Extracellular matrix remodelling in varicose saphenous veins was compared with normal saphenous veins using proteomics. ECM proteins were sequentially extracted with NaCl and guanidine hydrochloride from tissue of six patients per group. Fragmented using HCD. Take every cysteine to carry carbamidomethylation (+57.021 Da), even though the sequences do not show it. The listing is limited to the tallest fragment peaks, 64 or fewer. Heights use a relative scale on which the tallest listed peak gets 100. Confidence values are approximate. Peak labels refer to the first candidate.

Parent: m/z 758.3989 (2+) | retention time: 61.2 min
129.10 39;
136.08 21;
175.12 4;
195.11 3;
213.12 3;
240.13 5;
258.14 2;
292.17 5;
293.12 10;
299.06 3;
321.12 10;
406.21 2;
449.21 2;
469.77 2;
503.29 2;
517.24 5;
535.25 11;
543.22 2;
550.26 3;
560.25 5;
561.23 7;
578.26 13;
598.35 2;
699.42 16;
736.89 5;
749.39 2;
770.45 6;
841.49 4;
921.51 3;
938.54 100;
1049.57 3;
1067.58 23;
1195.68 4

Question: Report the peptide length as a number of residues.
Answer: 14 residues.

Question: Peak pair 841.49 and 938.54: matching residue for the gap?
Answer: The residue mass of proline (P) is 97.05, which matches the gap of 97.05.

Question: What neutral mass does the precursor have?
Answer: A neutral mass of 1514.783 Da follows from (m/z − 1.00728) × 2.

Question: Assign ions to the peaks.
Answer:
| m/z | ion |
|---|---|
| 175.12 | y1 +R |
| 503.29 | y4 +SIQ |
| 699.42 | y6 +PV |
| 770.45 | y7 +A |
| 841.49 | y8 +A |
| 938.54 | y9 +P |
| 469.77 | y9^2 |
| 1067.58 | y10 +E |
| 1195.68 | y11 +K |
| 598.35 | y11^2 |
| 321.12 | b3 +[Carbamyl]-GGY |
| 449.21 | b4 +K |
| 578.26 | b5 +E |
| 921.51 | y9-NH3 |
| 1049.57 | y10-H2O |
| 560.25 | b5-H2O |
| 561.23 | b5-NH3 |
| 293.12 | a3 |
| 550.26 | a5 |
| 749.39 | precursor-H2O^2 |
| 240.13 | internal PAA |
| 258.14 | internal KE |
| 292.17 | internal YK |
| 136.08 | imm Y |

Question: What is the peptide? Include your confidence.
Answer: [Carbamyl]-GGYKEPAAPVSIQR
ID confidence: 99%
Other possibilities: nothing close

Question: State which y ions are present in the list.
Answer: y1, y4, y6, y7, y8, y9, y10 and y11.

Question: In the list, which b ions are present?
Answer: b3, b4 and b5.

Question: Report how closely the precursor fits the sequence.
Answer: The mass error is -0.6 ppm, as the calculated m/z is 758.3993.

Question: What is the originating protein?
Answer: LIM and SH3 domain protein 1 (LASP1, Q14847), residues 184 to 197.